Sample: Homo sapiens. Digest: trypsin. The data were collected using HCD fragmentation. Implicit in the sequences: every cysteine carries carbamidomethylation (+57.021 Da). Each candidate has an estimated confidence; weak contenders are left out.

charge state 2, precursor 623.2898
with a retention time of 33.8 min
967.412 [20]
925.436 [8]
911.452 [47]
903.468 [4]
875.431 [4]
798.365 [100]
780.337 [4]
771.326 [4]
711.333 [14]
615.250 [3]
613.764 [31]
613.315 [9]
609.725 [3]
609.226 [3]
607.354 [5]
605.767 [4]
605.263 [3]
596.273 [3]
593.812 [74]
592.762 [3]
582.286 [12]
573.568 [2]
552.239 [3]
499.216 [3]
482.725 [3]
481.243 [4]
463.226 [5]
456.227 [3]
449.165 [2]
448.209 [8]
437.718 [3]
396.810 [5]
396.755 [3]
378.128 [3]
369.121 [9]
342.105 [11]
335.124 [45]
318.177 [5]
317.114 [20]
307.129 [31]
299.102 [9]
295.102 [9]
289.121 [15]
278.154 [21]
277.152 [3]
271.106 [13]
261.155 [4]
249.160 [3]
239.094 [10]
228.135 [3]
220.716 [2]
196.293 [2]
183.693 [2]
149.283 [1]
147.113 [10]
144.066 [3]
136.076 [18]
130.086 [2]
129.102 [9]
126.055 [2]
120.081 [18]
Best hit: [+42.0106]-EYLSETYGNK (0.99)
Calculated monoisotopic mass: 1244.5561 Da; Precursor mass error: +7.2 ppm; Explained intensity: 52%; From protein: Transcription factor EB (TFEB, P19484); Organism: Homo sapiens
Matched peaks: 798.365: y7; 911.452: y8; 335.124: b2; 307.129: a2; 967.412: b8-H2O; 317.114: b2-H2O; 136.076: Y immonium; 711.333: y6; 582.286: y5; 147.113: y1; 129.102: y1-H2O; 448.209: b3; 318.177: y3; 481.243: y4; 261.155: y2; 456.227: y8++; 144.066: a1; 130.086: y1-NH3